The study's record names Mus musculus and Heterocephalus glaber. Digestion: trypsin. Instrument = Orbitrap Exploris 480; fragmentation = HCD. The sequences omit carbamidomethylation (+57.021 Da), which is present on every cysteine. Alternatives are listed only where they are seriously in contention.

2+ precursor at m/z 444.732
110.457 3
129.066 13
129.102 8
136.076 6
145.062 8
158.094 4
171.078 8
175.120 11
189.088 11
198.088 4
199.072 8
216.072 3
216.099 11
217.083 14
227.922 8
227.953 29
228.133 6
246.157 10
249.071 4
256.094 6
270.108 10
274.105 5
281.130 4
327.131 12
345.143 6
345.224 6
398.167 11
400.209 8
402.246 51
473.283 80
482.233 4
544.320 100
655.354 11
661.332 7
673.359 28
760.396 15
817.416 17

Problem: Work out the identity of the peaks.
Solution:
mz,ion
129.066,b2
145.062,GS internal
158.094,y1-NH3
175.120,y1
189.088,SE-CO internal
198.088,b3-H2O
199.072,SE-H2O internal
216.099,b3
217.083,SE internal
228.133,AGV internal
246.157,y2
256.094,GSE-H2O internal
274.105,GSE internal
327.131,b4-H2O
345.143,b4
345.224,y3
398.167,b5-H2O
400.209,y9-H2O(2+)
402.246,y4
473.283,y5
544.320,y6
655.354,y7-H2O
673.359,y7
760.396,y8
817.416,y9

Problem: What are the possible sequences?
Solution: AGSEAAGVAR [99%]

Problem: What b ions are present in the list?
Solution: b2, b3 and b4.

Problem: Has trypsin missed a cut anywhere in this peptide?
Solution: Missed cleavages: none.

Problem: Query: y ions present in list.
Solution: y1, y2, y3, y4, y5, y6, y7, y8 and y9.

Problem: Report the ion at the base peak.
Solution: m/z 544.320 represents y6, namely the last 6 residues (AAGVAR), charge 1+.